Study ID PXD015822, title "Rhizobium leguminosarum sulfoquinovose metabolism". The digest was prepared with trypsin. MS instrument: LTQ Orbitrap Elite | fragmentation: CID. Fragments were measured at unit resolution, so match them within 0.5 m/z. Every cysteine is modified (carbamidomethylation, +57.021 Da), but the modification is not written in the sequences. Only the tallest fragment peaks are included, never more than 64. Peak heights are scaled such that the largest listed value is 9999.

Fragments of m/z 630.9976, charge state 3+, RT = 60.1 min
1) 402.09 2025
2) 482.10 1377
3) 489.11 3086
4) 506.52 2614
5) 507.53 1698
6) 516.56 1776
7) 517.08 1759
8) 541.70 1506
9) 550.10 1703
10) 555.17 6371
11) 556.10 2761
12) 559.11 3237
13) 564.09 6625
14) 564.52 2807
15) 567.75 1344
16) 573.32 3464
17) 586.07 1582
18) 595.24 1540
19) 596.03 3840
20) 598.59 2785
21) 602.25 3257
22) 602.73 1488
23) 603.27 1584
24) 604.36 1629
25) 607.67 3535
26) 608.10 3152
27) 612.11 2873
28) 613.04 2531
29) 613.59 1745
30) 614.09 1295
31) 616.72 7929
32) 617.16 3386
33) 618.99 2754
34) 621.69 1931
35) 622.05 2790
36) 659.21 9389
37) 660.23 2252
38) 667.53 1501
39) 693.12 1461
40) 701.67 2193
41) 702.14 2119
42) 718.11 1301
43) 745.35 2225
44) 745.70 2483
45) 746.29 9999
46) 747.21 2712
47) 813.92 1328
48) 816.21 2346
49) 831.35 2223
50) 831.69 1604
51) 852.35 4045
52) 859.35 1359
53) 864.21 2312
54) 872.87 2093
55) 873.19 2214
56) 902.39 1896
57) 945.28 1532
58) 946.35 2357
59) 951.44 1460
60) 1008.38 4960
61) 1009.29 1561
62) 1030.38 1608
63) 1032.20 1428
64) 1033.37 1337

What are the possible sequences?
KGTGTSYSYSLSGISAALK (firm)

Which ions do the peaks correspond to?
402.09	y4
489.11	y5
602.25	y6
659.21	y7
746.29	y8
859.35	y9
946.35	y10
555.17	y11(2+)
945.28	b9
1032.20	b10
516.56	b10(2+)
573.32	b11(2+)
616.72	b12(2+)
701.67	b14(2+)
745.35	b15(2+)
816.21	b17(2+)
872.87	b18(2+) or y18-H2O(2+)
660.23	y7 iso1
747.21	y8 iso1

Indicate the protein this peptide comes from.
Uncharacterized protein (BA011_18620, A0A1B1CCN3, Rhizobium leguminosarum), residues 145 to 163; it is shared, with other genes numbering 9.